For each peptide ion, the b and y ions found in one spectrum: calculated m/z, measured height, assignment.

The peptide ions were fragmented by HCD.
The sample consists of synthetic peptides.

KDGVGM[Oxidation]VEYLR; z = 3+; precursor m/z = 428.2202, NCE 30
451.266 100 "y3"; 580.309 89 "y4"; 457.241 69 "b5"; 604.276 43 "b6"; 679.377 41 "y5"; 175.119 33 "y1";
302.642 19 "b6(2+)"; 288.203 17 "y2"; 703.344 14 "b7"; 301.151 9 "b3"; 244.129 6 "b2"; 400.219 6 "b4";
832.387 2 "b8"; 226.137 1 "y3(2+)"

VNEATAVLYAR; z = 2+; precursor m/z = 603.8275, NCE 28
793.457 100 "y7"; 864.494 70 "y8"; 993.536 66 "y9"; 692.409 56 "y6"; 214.119 53 "b2"; 522.303 41 "y4";
621.372 41 "y5"; 343.161 34 "b3"; 409.219 22 "y3"; 1107.579 12 "y10"; 414.198 10 "b4"; 246.156 8 "y2";
175.119 5 "y1"; 515.246 3 "b5"; 554.293 2 "y10(2+)"; 685.352 2 "b7"

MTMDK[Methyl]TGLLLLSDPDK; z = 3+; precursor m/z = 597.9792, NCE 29
674.336 100 "y6"; 830.945 95 "y15(2+)"; 780.421 82 "y14(2+)"; 1005.511 81 "b9"; 359.193 76 "y3"; 892.427 75 "b8";
787.420 70 "y7"; 561.251 65 "y5"; 1118.595 25 "b10"; 900.504 15 "y8"; 779.343 14 "b7"; 233.095 13 "b2";
503.259 12 "b9(2+)"; 474.219 9 "y4"; 657.387 9 "y12(2+)"; 714.901 8 "y13(2+)"; 147.113 7 "y1"; 446.717 7 "b8(2+)";
337.671 5 "y6(2+)"; 559.801 5 "b10(2+)"; 262.140 4 "y2"; 1070.609 4 "y10"; 394.213 2 "y7(2+)"; 621.273 2 "b5";
722.321 2 "b6"; 1171.657 2 "y11"; 717.373 1 "b13(2+)"

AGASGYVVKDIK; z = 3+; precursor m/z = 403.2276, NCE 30
260.197 100 "y2"; 129.066 46 "b2"; 147.113 37 "y1"; 504.790 34 "y9(2+)"; 602.387 34 "y5"; 701.456 33 "y6";
568.819 23 "y11(2+)"; 503.319 19 "y4"; 375.224 13 "y3"; 461.274 13 "y8(2+)"; 921.540 13 "y8"; 540.308 12 "y10(2+)";
864.519 9 "y7"; 1008.572 9 "y9"; 432.763 8 "y7(2+)"; 200.103 5 "b3"; 351.231 3 "y6(2+)"; 287.135 2 "b4"

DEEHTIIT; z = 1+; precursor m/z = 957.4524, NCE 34
612.226 100 "b5"; 511.178 63 "b4"; 725.310 26 "b6"; 838.394 10 "b7"; 245.077 6 "b2"; 584.340 6 "y5";
233.150 3 "y2"; 374.119 3 "b3"; 447.281 3 "y4"

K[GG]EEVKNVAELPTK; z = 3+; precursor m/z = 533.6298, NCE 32
345.213 100 "y3"; 658.377 95 "y6"; 458.297 35 "y4"; 587.340 34 "y5"; 757.445 27 "y7"; 600.299 22 "b4";
871.488 19 "y8"; 147.113 17 "y1"; 614.351 16 "y11(2+)"; 500.295 14 "y9(2+)"; 678.872 14 "y12(2+)"; 501.230 13 "b3";
421.722 11 "b6(2+)"; 471.256 11 "b7(2+)"; 728.394 11 "b5"; 248.160 10 "y2"; 372.188 9 "b2"; 549.830 8 "y10(2+)";
571.296 6 "b9(2+)"; 842.437 6 "b6"; 364.701 4 "b5(2+)"; 506.775 4 "b8(2+)"; 999.583 4 "y9"; 379.226 3 "y7(2+)";
627.838 3 "b10(2+)"; 329.692 2 "y6(2+)"; 436.248 2 "y8(2+)"; 941.505 2 "b7"; 1012.542 1 "b8"; 1227.694 1 "y11";
1254.669 1 "b10"